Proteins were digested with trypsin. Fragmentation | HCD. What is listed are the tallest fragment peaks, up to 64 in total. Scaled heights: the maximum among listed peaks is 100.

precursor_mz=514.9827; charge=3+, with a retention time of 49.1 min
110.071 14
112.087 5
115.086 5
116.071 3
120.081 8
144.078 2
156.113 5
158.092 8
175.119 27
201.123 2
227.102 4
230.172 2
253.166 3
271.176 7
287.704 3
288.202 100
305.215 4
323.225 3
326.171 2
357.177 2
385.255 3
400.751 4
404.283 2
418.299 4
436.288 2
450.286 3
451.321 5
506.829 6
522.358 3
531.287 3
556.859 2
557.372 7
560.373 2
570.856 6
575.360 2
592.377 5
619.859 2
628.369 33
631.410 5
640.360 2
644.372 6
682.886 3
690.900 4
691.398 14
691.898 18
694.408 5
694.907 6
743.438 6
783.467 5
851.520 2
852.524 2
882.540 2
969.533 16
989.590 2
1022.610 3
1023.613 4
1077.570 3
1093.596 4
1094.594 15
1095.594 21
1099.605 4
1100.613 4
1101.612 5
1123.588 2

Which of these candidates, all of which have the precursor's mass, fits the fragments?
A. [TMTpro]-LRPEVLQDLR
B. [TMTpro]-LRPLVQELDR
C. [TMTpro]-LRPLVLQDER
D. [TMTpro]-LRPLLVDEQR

Selected: A, [TMTpro]-LRPEVLQDLR.

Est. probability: 0.99
Fragment assignments: immonium R-NH3 at 112.087, y1-NH3+ at 158.092, y1+ at 175.119, internal-PE at 227.102, y2-NH3+ at 271.176, b2++ at 287.704, y2+ at 288.202, whole tag at 305.215, internal-PEV at 326.171, internal-LQD at 357.177, b4++ at 400.751, b1+ at 418.299, b5++ at 450.286, b6++ at 506.829, y4+ at 531.287, b2-NH3+ at 557.372, b7++ at 570.856, b8-NH3++ at 619.859, b8++ at 628.369, y5+ at 644.372, y6+ at 743.438, b4-NH3+ at 783.467, b5-NH3+ at 882.540, y8+ at 969.533